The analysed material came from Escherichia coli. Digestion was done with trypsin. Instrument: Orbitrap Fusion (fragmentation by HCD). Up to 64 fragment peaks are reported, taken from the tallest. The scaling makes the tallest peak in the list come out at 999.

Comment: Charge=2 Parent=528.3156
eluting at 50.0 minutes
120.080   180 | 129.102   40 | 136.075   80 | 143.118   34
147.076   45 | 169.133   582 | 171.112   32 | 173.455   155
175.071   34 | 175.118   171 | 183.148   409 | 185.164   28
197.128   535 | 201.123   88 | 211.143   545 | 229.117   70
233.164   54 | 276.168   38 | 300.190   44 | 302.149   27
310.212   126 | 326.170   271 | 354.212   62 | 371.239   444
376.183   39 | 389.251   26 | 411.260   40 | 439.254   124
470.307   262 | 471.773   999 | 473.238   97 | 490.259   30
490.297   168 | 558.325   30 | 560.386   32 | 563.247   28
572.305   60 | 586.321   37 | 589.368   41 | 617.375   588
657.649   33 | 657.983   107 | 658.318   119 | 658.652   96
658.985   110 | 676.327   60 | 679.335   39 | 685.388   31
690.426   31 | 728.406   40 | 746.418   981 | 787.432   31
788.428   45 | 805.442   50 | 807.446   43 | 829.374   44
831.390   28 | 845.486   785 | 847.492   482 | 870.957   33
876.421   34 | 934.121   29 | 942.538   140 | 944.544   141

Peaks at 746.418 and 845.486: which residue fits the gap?
The two peaks differ by 99.068; this matches valine (V), residue mass 99.068.

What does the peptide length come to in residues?
The peptide is 9 residues long.

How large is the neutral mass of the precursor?
The calculation (m/z − 1.00728) × 2 returns 1054.617 Da.

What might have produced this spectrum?
LPVEFVPVR
Probability: 99%

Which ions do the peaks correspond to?
y(8)++ at 471.773, y(6) at 746.418, y(7) at 845.486, y(5) at 617.375, internal PV-CO at 169.133, b(2) at 211.143, internal PV at 197.128, y(3) at 371.239, a(2) at 183.148, internal PVE at 326.170, y(4) at 470.307, immonium F at 120.080, y(1) at 175.118, y(8) at 942.538, b(3) at 310.212, b(4) at 439.254, internal PVEF at 473.238, internal VE-CO at 201.123, internal VE at 229.117, y(3)-NH3 at 354.212, internal PVEFV at 572.305, a(4) at 411.260, y(6)-H2O at 728.406, internal VEF at 376.183, b(5) at 586.321, b(6) at 685.388, a(5) at 558.325